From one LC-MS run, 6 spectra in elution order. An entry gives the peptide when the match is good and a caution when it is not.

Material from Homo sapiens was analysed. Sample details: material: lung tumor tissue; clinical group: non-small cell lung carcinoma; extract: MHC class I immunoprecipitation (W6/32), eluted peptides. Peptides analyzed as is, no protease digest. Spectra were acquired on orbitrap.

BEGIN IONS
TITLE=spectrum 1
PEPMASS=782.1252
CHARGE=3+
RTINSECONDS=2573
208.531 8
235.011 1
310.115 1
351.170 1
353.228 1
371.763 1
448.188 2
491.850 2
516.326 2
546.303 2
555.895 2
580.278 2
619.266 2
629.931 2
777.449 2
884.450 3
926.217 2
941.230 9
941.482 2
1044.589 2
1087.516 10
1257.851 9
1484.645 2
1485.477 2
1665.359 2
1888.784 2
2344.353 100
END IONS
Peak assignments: [(1087.52, "y9"), (1044.59, "y17++"), (491.85, "b8++"), (555.90, "b9++ +K"), (1257.85, "b10 +F"), (2344.35, "prec")]
Possible sequences:
* KKKKKKNVKFPDEDEILEK - possible

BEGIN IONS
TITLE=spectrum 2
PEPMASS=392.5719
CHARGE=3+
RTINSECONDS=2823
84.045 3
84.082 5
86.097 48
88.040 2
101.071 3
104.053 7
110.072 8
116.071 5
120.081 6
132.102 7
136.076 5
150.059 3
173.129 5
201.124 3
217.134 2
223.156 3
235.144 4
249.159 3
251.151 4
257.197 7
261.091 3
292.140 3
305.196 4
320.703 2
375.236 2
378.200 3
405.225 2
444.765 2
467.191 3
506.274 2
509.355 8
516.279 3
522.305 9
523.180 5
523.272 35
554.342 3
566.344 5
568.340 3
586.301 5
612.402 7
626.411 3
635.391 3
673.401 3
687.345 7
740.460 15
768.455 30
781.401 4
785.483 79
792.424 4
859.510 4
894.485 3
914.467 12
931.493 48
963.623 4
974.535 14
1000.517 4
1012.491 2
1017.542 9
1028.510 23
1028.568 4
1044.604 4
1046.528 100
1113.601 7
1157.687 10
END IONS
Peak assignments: [(132.10, "y1 +L"), (375.24, "y3 +SR"), (522.31, "y4 +F"), (635.39, "y5 +I"), (1044.60, "b8"), (101.07, "a1"), (84.05, "immonium Q-NH3"), (84.08, "immonium K-NH3"), (86.10, "immonium L/I"), (120.08, "immonium F")]
Possible sequences:
* QRKQIFSRL - probable
Elemental formula: C52H90N18O13 | Precursor mass error: +0.3 ppm | Cleavages seen: 4 of 8 | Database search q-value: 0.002 | Residues whose order the peaks leave open: Q1-Q4, S7-R8

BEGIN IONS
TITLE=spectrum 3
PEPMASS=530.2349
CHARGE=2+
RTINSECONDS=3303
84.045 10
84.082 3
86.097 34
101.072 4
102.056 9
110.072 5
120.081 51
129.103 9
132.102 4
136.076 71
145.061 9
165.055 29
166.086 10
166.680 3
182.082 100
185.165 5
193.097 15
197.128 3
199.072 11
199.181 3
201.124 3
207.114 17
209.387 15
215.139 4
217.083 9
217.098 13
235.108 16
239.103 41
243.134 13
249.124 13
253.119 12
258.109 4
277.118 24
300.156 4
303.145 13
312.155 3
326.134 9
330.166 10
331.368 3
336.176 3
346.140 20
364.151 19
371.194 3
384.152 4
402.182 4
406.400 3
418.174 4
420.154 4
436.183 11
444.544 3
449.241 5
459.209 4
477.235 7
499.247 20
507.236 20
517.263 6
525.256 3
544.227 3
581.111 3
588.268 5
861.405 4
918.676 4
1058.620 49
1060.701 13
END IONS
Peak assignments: [(182.08, "y1 +Y"), (239.10, "y2 +G"), (326.13, "y3 +S"), (235.11, "b2 +FS"), (364.15, "b3 +E"), (477.24, "b4 +L"), (436.18, "y4-H2O"), (217.10, "b2-H2O"), (346.14, "b3-H2O"), (588.27, "b5-H2O"), (207.11, "a2"), (449.24, "a4"), (145.06, "SG internal"), (199.07, "SE-H2O internal"), (215.14, "EL-CO internal"), (217.08, "SE internal"), (243.13, "EL internal"), (258.11, "EQ internal"), (312.16, "SEL-H2O internal"), (330.17, "SEL internal"), (371.19, "LEQ internal"), (459.21, "SELE internal"), (84.05, "immonium E-H2O"), (86.10, "immonium L/I"), (101.07, "immonium Q"), (102.06, "immonium E"), (120.08, "immonium F"), (136.08, "immonium Y")]
Possible sequences:
* FSELEQSGY - probable
Elemental formula: C47H66N10O18 | Precursor mass error: -0.4 ppm | Cleavages seen: 6 of 8 | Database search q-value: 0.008 | Residues whose order the peaks leave open: F1-S2, E5-Q6

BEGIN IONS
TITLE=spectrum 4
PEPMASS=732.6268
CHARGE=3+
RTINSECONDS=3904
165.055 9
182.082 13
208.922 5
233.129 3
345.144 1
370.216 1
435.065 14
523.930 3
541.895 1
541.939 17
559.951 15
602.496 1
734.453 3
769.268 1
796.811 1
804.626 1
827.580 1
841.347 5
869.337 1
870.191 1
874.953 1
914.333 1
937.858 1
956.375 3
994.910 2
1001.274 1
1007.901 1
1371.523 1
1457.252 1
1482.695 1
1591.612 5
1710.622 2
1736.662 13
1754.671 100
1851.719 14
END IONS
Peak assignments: [(182.08, "y1 +Y"), (345.14, "y2 +Y"), (914.33, "b7"), (1754.67, "b14"), (1851.72, "b15 +P"), (1007.90, "b16++ +Y"), (1736.66, "b14-H2O"), (869.34, "b14-NH3++")]
Possible sequences:
* YGYDYHDYRGGYEDPYY - probable
Elemental formula: C103H122N22O33 | Precursor mass error: +1.9 ppm | Cleavages seen: 4 of 16 | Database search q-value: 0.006 | Residues whose order the peaks leave open: Y1-D7, Y8-D14

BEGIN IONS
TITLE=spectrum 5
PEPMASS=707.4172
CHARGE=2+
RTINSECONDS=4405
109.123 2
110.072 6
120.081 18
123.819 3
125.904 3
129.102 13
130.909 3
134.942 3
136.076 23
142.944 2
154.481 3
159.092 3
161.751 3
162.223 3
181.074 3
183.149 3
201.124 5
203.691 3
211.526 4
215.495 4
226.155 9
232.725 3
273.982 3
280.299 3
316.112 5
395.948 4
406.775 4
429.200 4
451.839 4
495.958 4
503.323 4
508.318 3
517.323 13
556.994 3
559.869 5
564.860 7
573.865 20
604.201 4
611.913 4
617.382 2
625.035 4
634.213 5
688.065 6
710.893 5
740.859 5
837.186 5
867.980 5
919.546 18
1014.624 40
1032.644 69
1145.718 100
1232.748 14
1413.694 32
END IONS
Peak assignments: [(919.55, "b7"), (1032.64, "b8 +L"), (1145.72, "b9 +I"), (1232.75, "b10 +S"), (1014.62, "b8-H2O"), (508.32, "b8-NH3++"), (564.86, "b9-NH3++"), (201.12, "IS internal"), (226.16, "PK internal"), (120.08, "immonium F"), (136.08, "immonium Y")]
Possible sequences:
* VRFKYPKLISY - unlikely

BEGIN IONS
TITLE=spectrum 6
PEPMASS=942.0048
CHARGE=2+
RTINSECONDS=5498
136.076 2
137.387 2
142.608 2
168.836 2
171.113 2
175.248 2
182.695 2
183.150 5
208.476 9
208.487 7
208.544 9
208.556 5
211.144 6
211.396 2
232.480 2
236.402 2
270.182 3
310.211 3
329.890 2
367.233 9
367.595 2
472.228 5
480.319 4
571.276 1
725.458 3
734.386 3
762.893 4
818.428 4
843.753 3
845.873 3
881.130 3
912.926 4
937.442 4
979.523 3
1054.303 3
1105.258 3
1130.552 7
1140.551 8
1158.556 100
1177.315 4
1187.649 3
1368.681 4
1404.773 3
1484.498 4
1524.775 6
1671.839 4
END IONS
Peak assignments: [(725.46, "y8"), (472.23, "b3 +RWE"), (1158.56, "b10"), (1368.68, "b12 +PI"), (734.39, "b13++ +V"), (1524.78, "b14 +G"), (762.89, "b14++"), (1140.55, "b10-H2O"), (571.28, "b10-NH3++"), (1130.55, "a10"), (171.11, "GI internal"), (183.15, "PI-CO internal"), (211.14, "PI internal"), (270.18, "IVG internal"), (310.21, "VPI internal"), (367.23, "PIVG internal"), (480.32, "PIVGI internal")]
Possible sequences:
* RWEPSSQSTVPIVGIVAG - probable
Elemental formula: C84H135N23O26 | Precursor mass error: +0.1 ppm | Cleavages seen: 5 of 17 | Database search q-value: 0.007 | Residues whose order the peaks leave open: R1-E3, P4-V10, P11-I12, I15-G18